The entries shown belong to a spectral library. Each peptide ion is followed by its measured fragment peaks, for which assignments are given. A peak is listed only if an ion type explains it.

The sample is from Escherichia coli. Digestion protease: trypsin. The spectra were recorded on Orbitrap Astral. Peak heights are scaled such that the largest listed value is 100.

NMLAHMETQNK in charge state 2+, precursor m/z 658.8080
  (110.071, 25) (immonium H)
  (129.102, 73) (y1-H2O)
  (147.112, 32) (y1)
  (218.095, 73) (a2)
  (244.129, 20) (y2-NH3)
  (246.090, 100) (b2)
  (261.155, 46) (y2)
  (342.147, 11) (b3-NH3)
  (359.174, 60) (b3)
  (372.188, 10) (y3-NH3)
  (430.211, 14) (b4)
  (444.205, 11) (y7 2+)
  (479.722, 18) (y8 2+)
  (490.261, 27) (y4)
  (536.264, 15) (y9 2+)
  (536.767, 16) (y9 2+ isotope)
  (537.267, 20) (y9 2+ 2nd isotope)
  (619.303, 25) (y5)
  (750.342, 14) (y6)
  (887.402, 20) (y7)
  (958.440, 14) (y8)
Confidence: almost certain, 99%